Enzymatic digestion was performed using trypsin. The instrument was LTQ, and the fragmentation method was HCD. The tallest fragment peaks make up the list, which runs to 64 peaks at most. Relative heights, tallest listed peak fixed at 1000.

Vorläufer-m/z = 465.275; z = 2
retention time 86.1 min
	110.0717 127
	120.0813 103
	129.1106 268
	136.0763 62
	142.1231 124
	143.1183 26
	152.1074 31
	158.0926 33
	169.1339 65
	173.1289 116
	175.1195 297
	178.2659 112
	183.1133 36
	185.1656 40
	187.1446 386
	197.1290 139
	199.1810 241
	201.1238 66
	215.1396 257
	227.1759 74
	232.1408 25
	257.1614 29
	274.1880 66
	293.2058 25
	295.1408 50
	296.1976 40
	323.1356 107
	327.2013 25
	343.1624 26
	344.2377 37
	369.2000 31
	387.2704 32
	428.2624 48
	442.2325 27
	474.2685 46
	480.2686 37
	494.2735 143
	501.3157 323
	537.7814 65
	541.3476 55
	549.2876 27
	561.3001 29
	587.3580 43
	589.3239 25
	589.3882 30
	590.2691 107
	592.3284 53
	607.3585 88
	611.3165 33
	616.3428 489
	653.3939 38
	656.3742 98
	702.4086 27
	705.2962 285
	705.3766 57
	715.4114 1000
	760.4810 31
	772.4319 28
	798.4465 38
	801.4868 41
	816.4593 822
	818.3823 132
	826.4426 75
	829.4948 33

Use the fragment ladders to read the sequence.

The uncharged mass of the precursor at m/z 465.275 (2+) is 928.535 Da.

y-ion ladder, read starting at the C-terminus, from H2O plus a proton (19.018):
y1 175.1195: +156.1017 = R
y2 274.1880: +99.0685 = V
y3 387.2704: +113.0824 = L/I
y4 501.3157: +114.0453 = N
y5 616.3428: +115.0271 = D
y6 715.4114: +99.0686 = V
y7 816.4593: +101.0479 = T
Subtracting the last y ion from MH+: 113.08 = L/I

matched_peptide = ITVDNLVR; calculated_mass = 928.534 Da. The steps do not tell L from I, so the letters chosen there are not shown by the ladders.

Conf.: 0.99
Interpreted peaks: 158.0926 (y1-NH3), 173.1289 (int. TV-CO), 175.1195 (y1), 183.1133 (int. TV-H2O), 187.1446 (a2), 197.1290 (b2-H2O), 201.1238 (int. TV), 215.1396 (b2), 257.1614 (y2-NH3), 274.1880 (y2), 296.1976 (b3-H2O), 327.2013 (int. NLV), 343.1624 (int. DNL), 387.2704 (y3), 442.2325 (int. VDNL), 501.3157 (y4), 616.3428 (y5), 715.4114 (y6), 798.4465 (y7-H2O), 816.4593 (y7)